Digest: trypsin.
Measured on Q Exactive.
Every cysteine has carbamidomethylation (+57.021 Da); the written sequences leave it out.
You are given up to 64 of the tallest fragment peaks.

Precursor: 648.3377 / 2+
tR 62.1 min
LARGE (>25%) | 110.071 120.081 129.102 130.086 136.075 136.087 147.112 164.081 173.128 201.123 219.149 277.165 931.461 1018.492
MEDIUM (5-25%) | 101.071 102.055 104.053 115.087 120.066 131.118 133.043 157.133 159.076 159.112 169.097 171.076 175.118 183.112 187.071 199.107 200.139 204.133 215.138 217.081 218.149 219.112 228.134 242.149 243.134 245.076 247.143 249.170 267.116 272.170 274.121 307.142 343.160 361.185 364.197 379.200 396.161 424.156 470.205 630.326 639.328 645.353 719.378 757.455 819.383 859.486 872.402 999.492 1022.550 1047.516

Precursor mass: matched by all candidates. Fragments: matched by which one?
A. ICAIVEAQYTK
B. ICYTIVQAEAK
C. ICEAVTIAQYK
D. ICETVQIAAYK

The answer is B. Looking at matched b and y ions, we get 3 for A, 6 for B, 3 for C and 3 for D.

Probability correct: 0.99
Interpreted peaks:
101.071: imm(Q)
102.055: imm(E)
129.102: y1-H2O
130.086: y1-NH3
133.043: imm(C(cam))
136.075: imm(Y)
147.112: y1
200.139: y2-H2O
201.123: y2-NH3
218.149: y2
274.121: b2
639.328: precursor-H2O^2
645.353: y6
859.486: y8
931.461: b8-H2O
1022.550: y9